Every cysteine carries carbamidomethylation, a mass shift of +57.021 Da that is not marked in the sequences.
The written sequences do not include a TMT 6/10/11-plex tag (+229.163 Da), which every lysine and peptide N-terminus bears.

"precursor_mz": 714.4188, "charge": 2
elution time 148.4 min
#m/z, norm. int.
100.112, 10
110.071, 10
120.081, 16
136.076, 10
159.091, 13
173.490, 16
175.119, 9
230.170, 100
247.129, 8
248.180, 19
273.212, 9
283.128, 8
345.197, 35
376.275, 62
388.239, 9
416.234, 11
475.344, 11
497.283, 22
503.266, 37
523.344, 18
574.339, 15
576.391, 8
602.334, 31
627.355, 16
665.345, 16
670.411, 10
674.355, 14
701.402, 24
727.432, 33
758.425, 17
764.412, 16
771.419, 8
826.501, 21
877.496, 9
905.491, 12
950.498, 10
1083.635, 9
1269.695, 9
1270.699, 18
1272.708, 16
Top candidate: DASVVGFFK
Match confidence: 99%
Lower-ranked matches: none
Modifications: only the fixed ones | Molecular formula: C62[13C]8H108N12[15N]2O17 | Mass error: +0.3 ppm | Bond coverage: 8 of 8 | Residues whose order the peaks leave open: none
Fragment ions: 230.170 -> cleaved tag, 376.275 -> y1, 503.266 -> b3, 345.197 -> b1, 727.432 -> y4, 602.334 -> b4, 701.402 -> b5, 826.501 -> y5, 523.344 -> y2, 758.425 -> b6, 120.081 -> immonium F, 574.339 -> a4, 905.491 -> b7, 416.234 -> b2, 670.411 -> y3, 388.239 -> a2, 1083.635 -> y8, 877.496 -> a7

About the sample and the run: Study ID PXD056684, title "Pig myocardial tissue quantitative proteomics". Sample from Sus scrofa domesticus. Sample details: strain: Large White; material: myocardial tissue. Proteins were proteolysed with trypsin. Instrument = Orbitrap Fusion; fragmentation = HCD.